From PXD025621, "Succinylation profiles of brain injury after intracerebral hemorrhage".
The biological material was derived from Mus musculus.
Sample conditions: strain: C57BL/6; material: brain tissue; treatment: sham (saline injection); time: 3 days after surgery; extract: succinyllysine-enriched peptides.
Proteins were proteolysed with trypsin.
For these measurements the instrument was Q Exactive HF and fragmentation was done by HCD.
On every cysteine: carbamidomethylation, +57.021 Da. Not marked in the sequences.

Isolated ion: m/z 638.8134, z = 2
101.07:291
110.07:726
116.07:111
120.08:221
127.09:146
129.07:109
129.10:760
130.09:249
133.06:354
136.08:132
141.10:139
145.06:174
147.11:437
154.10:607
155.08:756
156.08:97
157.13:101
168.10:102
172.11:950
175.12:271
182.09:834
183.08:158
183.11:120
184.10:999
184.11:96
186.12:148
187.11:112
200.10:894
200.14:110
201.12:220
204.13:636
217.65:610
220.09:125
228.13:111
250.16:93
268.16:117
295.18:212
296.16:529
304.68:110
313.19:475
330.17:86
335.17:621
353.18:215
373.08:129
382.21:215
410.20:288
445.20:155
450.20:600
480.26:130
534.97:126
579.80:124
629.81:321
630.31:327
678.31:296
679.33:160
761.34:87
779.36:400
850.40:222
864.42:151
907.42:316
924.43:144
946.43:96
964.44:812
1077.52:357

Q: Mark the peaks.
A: 147.11 y_1 +K, 204.13 y_2 +G, 335.17 y_3 +M, 450.20 y_4 +D, 678.31 y_5 +K(succ), 779.36 y_6 +T, 850.40 y_7 +A, 907.42 y_8 +G, 964.44 y_9 +G, 1077.52 y_10 +L, 200.10 b_2 +QA, 313.19 b_3 +L, 129.10 y_1-H2O, 130.09 y_1-NH3, 186.12 y_2-H2O, 187.11 y_2-NH3, 761.34 y_6-H2O, 946.43 y_9-H2O, 182.09 b_2-H2O, 183.08 b_2-NH3, 295.18 b_3-H2O, 296.16 b_3-NH3, 353.18 b_4-NH3, 410.20 b_5-NH3, 480.26 b_6-H2O, 101.07 a_1, 172.11 a_2, 629.81 precursor-H2O++, 129.07 internal GA, 228.13 internal LGG, 630.31 precursor-H2O++ iso1

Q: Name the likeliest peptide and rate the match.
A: QALGGATK(succ)DMGK (confidence 99%)

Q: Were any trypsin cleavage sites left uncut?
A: It has none.

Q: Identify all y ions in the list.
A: y1, y2, y3, y4, y5, y6, y7, y8, y9 and y10.

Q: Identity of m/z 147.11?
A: It is y_1 at m/z 147.11: the last residue (K), charge 1+.